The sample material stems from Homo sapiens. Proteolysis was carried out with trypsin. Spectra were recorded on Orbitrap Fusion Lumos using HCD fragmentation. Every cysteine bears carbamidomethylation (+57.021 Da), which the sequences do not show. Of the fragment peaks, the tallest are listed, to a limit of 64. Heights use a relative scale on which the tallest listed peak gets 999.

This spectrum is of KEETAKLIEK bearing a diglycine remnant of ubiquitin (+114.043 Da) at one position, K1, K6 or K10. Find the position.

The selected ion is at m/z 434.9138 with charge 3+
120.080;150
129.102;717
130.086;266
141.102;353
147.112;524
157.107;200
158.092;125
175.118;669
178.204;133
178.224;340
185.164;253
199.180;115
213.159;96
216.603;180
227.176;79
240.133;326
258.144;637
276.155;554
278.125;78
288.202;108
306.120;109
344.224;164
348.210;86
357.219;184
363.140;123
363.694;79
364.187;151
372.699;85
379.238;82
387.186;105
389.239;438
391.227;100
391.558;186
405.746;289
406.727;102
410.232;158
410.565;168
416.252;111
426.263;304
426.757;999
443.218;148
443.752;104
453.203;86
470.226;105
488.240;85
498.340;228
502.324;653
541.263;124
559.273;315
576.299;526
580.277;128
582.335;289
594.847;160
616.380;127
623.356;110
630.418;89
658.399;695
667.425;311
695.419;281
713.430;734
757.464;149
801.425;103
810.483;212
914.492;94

y1 at 147.112, y2 at 276.155 and y4 at 502.324 will fit K6 but will not fit K10. b3 at 387.186, b4 at 488.240 and b5 at 559.273 can be matched with the modification on K6, but not with it on K1. The modification is placed on K6, which gives KEETAK[GG]LIEK.

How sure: 0.99
Peak labels: y1-H2O (129.102), y1-NH3 (130.086), y1 (147.112), b2-H2O (240.133), b2 (258.144), y2 (276.155), b3 (387.186), y3 (389.239), b4-H2O (470.226), b4 (488.240), y4 (502.324), b5-H2O (541.263), b5 (559.273), b7 (914.492)